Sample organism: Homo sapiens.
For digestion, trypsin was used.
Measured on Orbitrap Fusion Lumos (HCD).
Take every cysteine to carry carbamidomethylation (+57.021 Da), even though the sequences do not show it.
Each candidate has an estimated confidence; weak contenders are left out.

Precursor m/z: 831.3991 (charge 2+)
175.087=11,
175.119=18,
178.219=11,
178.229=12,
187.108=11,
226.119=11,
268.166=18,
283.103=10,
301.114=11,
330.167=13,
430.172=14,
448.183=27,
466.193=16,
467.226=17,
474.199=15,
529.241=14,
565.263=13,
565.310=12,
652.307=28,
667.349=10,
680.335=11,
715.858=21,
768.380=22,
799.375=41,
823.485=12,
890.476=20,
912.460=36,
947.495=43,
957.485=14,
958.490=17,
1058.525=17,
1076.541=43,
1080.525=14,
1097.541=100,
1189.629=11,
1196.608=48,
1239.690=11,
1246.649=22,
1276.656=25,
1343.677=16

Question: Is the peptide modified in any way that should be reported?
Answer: No, none to report.

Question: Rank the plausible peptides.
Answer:
1. SGSSFVGQLFGQHPDV | 0.99

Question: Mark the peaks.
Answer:
301.114: b4-H2O
330.167: y3
448.183: b5-H2O
466.193: b5
467.226: y4
565.263: b6
652.307: y6
715.858: y13^2
799.375: y7
912.460: y8
1097.541: y10
1196.608: y11
1343.677: y12

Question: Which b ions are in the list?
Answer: b5 and b6.